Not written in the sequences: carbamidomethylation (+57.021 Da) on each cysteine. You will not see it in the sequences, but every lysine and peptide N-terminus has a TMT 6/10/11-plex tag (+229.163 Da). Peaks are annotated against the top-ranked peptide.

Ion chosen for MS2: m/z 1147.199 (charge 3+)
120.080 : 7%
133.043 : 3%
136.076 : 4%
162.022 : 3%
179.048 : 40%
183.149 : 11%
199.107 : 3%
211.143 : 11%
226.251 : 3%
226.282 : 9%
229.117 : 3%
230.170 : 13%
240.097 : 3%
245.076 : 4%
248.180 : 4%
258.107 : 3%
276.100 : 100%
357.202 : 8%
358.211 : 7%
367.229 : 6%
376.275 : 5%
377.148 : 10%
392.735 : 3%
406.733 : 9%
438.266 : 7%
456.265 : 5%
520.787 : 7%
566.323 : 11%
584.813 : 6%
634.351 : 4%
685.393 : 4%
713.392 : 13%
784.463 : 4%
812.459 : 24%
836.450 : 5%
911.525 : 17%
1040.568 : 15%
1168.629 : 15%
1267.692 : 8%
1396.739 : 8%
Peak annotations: 120.08 imm F; 133.04 imm C(cam); 136.08 imm Y; 179.05 y1; 183.15 int PI-CO; 199.11 int TP; 211.14 int PI; 229.12 int VE; 230.17 intact tag; 240.10 int EQ-H2O; 245.08 int DE; 258.11 int EQ; 276.10 y2; 357.20 b4(2+); 358.21 int PIF; 367.23 b1; 377.15 y3; 406.73 b5(2+); 438.27 b2; 456.27 b6(2+); 520.79 b7(2+); 566.32 b3; 584.81 b8(2+); 634.35 b9(2+); 685.39 a4; 713.39 b4; 784.46 a5; 812.46 b5; 911.53 b6; 1040.57 b7; 1168.63 b8; 1267.69 b9; 1396.74 b10
Possible sequences:
1. HAQFVVEQVESYDEAGDSDEQPIFLTPC [0.90]
Modified residues: only the fixed ones; Formula: C148[13C]4H224N35[15N]O53S; Calculated monoisotopic mass: 3438.5765 Da; Bond coverage: 13 of 27; Protein match: DNA (cytosine-5)-methyltransferase 1 (DNMT1, P26358); Residues: 553-580; Protein's organism: Homo sapiens; Precursor neutral mass: 3438.575 Da; Specificity: one end was not made by the enzyme; Order not shown by the fragments: S11-L25

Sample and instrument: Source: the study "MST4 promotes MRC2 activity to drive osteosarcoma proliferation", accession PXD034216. Sample origin: Homo sapiens. The sample: strain: SaOS-2; material: osteosarcoma cells; tmt mix: MST4 overexpression and empty vector control, three replicates each. Proteolytic enzyme: trypsin. Instrument: Orbitrap Fusion (fragmentation by HCD).